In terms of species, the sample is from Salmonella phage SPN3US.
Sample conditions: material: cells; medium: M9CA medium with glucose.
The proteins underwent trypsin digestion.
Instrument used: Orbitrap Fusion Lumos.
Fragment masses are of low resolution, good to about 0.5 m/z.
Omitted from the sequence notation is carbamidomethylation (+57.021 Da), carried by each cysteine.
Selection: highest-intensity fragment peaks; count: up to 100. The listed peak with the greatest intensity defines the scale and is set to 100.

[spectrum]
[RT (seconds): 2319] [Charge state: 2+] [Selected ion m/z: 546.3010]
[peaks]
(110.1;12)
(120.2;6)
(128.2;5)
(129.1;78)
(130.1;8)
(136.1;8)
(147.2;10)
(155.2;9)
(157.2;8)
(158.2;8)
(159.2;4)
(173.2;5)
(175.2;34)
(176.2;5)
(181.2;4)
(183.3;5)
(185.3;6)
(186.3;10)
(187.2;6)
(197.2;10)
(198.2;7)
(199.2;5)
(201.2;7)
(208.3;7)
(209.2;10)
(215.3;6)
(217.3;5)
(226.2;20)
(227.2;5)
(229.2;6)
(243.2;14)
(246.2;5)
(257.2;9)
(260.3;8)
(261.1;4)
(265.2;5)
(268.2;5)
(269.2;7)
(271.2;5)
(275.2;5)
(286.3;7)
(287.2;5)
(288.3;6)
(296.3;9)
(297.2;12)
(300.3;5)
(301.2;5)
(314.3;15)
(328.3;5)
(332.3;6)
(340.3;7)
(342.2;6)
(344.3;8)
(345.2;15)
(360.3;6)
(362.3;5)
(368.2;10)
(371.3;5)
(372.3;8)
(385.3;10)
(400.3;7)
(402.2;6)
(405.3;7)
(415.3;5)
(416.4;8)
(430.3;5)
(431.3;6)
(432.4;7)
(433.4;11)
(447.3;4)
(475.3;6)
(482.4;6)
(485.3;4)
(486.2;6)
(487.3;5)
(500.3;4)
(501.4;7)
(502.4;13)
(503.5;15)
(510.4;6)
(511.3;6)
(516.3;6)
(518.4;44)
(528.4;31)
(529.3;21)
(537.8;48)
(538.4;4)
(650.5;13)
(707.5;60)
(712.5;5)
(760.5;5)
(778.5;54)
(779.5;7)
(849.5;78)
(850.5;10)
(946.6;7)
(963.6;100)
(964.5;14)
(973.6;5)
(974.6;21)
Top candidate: KNAAGFTNLR
Confidence: 99%
Alternatives: none
Modifications: none
Formula: C47H78N16O14
Monoisotopic mass: 1090.5883 Da
Precursor error: -0.8 ppm
Intensity explained: 49%
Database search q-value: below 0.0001
Species: Salmonella phage
Ions assigned:
* 175.2 = y1
* 288.3 = y2
* 402.2 = y3
* 503.5 = y4
* 650.5 = y5
* 707.5 = y6
* 778.5 = y7
* 849.5 = y8
* 963.6 = y9
* 243.2 = b2
* 314.3 = b3
* 385.3 = b4
* 157.2 = y1-H2O
* 158.2 = y1-NH3
* 271.2 = y2-NH3
* 485.3 = y4-H2O
* 760.5 = y7-H2O
* 416.4 = y8-H2O²⁺
* 946.6 = y9-NH3
* 226.2 = b2-NH3
* 296.3 = b3-H2O
* 297.2 = b3-NH3
* 368.2 = b4-NH3
* 215.3 = a2
* 286.3 = a3
* 537.8 = precursor-H2O²⁺
* 120.2 = F immonium
* 779.5 = y7 13C
* 850.5 = y8 13C
* 964.5 = y9 13C